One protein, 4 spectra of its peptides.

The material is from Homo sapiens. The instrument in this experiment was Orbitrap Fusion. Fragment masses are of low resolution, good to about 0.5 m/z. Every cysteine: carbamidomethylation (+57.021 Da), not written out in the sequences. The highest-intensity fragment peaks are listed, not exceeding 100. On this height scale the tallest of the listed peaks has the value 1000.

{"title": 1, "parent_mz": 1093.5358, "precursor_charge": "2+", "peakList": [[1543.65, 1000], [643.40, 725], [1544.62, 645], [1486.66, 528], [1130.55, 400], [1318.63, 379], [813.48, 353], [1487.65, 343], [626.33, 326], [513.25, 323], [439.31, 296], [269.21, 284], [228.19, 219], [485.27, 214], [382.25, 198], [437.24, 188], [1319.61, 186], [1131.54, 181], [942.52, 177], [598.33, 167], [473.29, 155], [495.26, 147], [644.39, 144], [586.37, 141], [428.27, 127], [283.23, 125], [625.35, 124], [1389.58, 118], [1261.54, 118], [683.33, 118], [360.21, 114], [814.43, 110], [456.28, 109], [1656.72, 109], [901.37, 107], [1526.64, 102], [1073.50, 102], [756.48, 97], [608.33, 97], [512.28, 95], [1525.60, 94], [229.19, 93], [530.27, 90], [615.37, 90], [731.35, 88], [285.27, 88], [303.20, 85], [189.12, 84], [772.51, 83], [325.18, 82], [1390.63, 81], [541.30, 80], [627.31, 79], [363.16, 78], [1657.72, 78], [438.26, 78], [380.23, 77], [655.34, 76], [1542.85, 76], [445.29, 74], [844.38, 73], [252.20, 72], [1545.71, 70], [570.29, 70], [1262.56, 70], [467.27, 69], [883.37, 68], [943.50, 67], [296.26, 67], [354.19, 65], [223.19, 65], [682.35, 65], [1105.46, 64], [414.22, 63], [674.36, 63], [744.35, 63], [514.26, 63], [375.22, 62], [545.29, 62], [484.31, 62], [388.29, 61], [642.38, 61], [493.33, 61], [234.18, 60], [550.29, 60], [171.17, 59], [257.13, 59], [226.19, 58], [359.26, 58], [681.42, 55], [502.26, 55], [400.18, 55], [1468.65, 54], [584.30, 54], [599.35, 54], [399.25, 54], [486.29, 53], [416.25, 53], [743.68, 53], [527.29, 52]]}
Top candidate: GIGMGNIGPAGMGMEGIGFGINK[+8.0142]
Estimated confidence: 99%
Other possibilities: nothing close
Fragment matches:
b2: 171.17
b3: 228.19
y2-NH3: 252.20
y2: 269.21
b4: 359.26
y3: 382.25
a5: 388.29
b5: 416.25
y4: 439.31
a6: 502.26
b6-H2O: 512.28
b6-NH3: 513.25
b6-NH3 isotope: 514.26
b6: 530.27
y5: 586.37
a7: 615.37
b7-H2O or y6-H2O: 625.35
b7-NH3: 626.33
b7-NH3 isotope: 627.31
y6: 643.40
y6 isotope: 644.39
b8-H2O: 682.35
b8-NH3: 683.33
y7: 756.48
y16++: 772.51
y8: 813.48
y8 isotope: 814.43
y9: 942.52
y9 isotope: 943.50
y10: 1073.50
y11: 1130.55
y11 isotope: 1131.54
y12: 1261.54
y12 isotope: 1262.56
y13: 1318.63
y13 isotope: 1319.61
y14: 1389.58
y14 isotope: 1390.63
y15-H2O: 1468.65
y15: 1486.66
y15 isotope: 1487.65
b17-NH3: 1526.64
y16 or b17: 1543.65
y17: 1656.72
y17 isotope: 1657.72

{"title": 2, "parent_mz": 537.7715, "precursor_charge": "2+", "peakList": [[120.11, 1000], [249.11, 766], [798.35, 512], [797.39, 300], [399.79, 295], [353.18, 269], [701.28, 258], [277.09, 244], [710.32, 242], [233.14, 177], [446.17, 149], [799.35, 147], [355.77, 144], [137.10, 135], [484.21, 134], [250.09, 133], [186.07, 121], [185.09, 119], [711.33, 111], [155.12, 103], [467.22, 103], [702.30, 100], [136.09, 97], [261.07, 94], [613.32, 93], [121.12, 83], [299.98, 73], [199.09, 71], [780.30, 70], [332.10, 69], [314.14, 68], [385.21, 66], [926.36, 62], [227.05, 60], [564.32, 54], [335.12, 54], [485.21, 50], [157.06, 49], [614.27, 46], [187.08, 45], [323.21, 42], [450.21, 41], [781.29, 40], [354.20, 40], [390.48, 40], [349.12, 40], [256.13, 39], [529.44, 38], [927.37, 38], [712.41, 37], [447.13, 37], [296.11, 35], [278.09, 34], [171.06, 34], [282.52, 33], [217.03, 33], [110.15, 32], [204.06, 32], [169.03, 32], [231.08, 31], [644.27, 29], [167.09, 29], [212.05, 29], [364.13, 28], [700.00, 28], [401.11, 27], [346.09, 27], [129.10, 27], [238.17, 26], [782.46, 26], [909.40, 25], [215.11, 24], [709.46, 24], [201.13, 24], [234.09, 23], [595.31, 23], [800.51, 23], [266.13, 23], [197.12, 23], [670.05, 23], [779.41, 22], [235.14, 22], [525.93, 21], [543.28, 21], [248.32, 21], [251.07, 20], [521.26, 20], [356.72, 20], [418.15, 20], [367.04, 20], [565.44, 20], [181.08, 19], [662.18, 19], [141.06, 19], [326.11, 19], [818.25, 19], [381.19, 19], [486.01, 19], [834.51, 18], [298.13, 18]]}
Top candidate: FEPYANPTK[+8.0142]
Estimated confidence: 99%
Other possibilities: nothing close
Fragment matches:
imm. Y: 136.09
y1-H2O: 137.10
y1: 155.12
y2-H2O: 238.17
a2: 249.11
y2: 256.13
b2: 277.09
a3: 346.09
y3: 353.18
y3 isotope: 354.20
y7++: 399.79
y4-NH3: 450.21
y4: 467.22
y5-NH3: 521.26
y6: 701.28
y6 isotope: 702.30
y7: 798.35
y7 isotope: 799.35
y8-H2O: 909.40

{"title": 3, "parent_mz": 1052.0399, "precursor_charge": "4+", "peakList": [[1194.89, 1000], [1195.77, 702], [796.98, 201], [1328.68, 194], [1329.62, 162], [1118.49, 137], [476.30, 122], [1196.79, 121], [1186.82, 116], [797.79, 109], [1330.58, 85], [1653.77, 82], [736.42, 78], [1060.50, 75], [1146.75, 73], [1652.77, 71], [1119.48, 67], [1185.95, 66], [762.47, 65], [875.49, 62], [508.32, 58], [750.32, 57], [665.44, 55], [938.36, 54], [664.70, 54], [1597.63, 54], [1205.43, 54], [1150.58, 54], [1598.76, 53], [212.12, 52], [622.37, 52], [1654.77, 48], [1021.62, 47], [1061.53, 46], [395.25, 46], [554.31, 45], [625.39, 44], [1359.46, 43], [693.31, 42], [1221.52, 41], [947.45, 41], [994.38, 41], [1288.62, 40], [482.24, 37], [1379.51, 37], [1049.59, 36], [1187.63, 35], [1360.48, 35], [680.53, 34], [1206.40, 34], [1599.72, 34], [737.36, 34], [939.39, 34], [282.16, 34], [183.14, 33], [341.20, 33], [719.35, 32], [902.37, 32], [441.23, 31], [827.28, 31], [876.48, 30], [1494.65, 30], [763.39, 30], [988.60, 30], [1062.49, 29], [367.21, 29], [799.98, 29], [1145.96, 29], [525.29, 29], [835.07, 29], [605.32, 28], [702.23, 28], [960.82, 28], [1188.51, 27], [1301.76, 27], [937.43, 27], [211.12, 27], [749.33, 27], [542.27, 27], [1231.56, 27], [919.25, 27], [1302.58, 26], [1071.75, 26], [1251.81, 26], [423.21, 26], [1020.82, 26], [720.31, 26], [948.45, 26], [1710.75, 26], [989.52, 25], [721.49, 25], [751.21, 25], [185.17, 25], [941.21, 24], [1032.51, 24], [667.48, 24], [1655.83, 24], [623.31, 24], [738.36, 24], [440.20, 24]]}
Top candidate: VMATTGGMGMGPGGPGMITIPPSILNNPNIPNEIIHALQAGR[+10.0083]
Estimated confidence: 99%
Other possibilities: nothing close
Fragment matches:
y1: 185.17
y4: 441.23
a5: 476.30
y5: 554.31
y6: 625.39
b8: 749.33
y7: 762.47
y7 isotope: 763.39
y22+++: 796.98
y8: 875.49
y8 isotope: 876.48
b10: 937.43
y9: 988.60
b11: 994.38
y22++: 1194.89
b14: 1205.43
b14 isotope: 1206.40
y11: 1231.56
y24++: 1301.76
y12: 1328.68
y12 isotope: 1329.62
b16: 1359.46
b16 isotope: 1360.48
y15: 1652.77
y15 isotope: 1653.77

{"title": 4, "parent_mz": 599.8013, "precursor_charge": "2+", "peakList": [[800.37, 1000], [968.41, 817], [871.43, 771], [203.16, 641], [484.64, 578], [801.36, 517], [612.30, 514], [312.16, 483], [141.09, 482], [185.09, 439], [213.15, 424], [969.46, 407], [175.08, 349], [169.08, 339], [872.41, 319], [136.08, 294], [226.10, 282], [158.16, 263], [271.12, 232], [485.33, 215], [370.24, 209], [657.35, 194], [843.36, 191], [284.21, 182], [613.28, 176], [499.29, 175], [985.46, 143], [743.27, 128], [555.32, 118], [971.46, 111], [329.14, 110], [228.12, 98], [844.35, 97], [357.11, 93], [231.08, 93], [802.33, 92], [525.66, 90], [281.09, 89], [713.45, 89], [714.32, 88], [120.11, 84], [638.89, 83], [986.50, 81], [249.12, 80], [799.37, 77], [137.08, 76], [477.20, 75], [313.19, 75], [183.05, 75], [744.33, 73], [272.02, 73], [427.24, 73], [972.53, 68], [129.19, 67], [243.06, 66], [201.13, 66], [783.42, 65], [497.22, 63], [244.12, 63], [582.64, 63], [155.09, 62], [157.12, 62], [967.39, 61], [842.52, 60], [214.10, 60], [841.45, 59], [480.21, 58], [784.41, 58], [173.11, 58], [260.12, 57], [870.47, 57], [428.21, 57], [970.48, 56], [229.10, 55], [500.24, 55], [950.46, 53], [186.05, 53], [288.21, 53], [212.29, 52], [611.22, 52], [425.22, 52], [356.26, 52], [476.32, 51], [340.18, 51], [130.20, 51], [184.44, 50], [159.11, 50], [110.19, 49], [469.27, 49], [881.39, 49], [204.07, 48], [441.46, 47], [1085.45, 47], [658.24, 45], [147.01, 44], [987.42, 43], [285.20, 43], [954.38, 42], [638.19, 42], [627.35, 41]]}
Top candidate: MVPAGMGAGLER[+10.0083]
Estimated confidence: 99%
Other possibilities: nothing close
Fragment matches:
y1: 185.09
a2: 203.16
b2-H2O: 213.15
b2: 231.08
y3: 427.24
y10++: 484.64
y5: 555.32
y6: 612.30
y6 isotope: 613.28
y7: 743.27
y8-NH3: 783.42
y8: 800.37
y8 isotope: 801.36
y9: 871.43
y9 isotope: 872.41
y10-H2O: 950.46
y10: 968.41
y10 isotope: 969.46

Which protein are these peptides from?
Heterogeneous nuclear ribonucleoprotein M (HNRNPM, P52272).

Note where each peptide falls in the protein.
FEPYANPTK (61-69), VMATTGGMGMGPGGPGMITIPPSILNNPNIPNEIIHALQAGR (160-201), GIGMGNIGPAGMGMEGIGFGINK (323-345), MVPAGMGAGLER (532-543).

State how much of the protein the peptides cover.
12% of the sequence (86 out of 730 residues).